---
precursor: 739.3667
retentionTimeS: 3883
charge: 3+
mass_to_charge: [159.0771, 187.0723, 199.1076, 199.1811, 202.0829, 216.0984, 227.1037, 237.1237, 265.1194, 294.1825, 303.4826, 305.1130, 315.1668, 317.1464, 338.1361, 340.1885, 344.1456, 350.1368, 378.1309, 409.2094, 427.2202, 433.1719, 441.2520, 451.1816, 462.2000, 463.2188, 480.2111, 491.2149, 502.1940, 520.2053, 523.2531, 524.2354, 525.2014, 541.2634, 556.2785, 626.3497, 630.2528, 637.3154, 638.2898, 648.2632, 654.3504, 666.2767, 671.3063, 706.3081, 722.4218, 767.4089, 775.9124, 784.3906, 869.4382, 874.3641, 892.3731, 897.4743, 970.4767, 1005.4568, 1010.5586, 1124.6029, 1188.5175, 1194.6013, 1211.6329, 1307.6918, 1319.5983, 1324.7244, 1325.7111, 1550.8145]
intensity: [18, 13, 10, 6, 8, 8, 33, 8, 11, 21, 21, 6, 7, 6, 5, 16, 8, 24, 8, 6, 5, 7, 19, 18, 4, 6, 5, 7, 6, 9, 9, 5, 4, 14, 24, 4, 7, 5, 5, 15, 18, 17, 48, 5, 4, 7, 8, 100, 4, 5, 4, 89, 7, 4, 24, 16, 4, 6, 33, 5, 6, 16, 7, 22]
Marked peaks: a2 159.0771, b2 187.0723, PE-CO internal 199.1076, SN internal 202.0829, SQ internal 216.0984, PE internal 227.1037, YT-CO internal 237.1237, YT internal 265.1194, y2 294.1825, LSN internal 315.1668, TSQ internal 317.1464, PEL internal 340.1885, LDD internal 344.1456, b3 350.1368, DDF internal 378.1309, PELS internal 427.2202, b4-H2O 433.1719, y3 441.2520, b4 451.1816, YTSQ internal 480.2111, LDDF internal 491.2149, b5-H2O 520.2053, DDFF internal 525.2014, PELSN internal 541.2634, y4 556.2785, b6-H2O 648.2632, y11-NH3++ 654.3504, b6 666.2767, y5 671.3063, y13++ 775.9124, y6 784.3906, b8-H2O 874.3641, b8 892.3731, y7 897.4743, b9 1005.4568, y8 1010.5586, y9 1124.6029, b11-H2O 1188.5175, y10-NH3 1194.6013, y10 1211.6329, y11-NH3 1307.6918, y11 1324.7244, y13 1550.8145
Assignment: DAYTSQPELSNLLLDDFFK
Estimated confidence: very strong
Other contenders: nothing close
PTMs: none; Theoretical neutral mass: 2215.0685 Da; Matched intensity: 85%; Bond coverage: 14 of 18; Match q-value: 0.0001; Precursor neutral mass: 2215.078 Da; Order not fixed by the main ion series: D1-A2, S5-Q6, P7-E8, F18-K19

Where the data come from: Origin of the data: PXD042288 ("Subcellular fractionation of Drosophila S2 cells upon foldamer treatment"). The origin of the sample is Drosophila melanogaster. Sample details: material: cultured cells; medium: Schneider's Drosophila medium; time: 48 h. Digestion was done with trypsin. How were the spectra acquired? On Q Exactive HF, using HCD.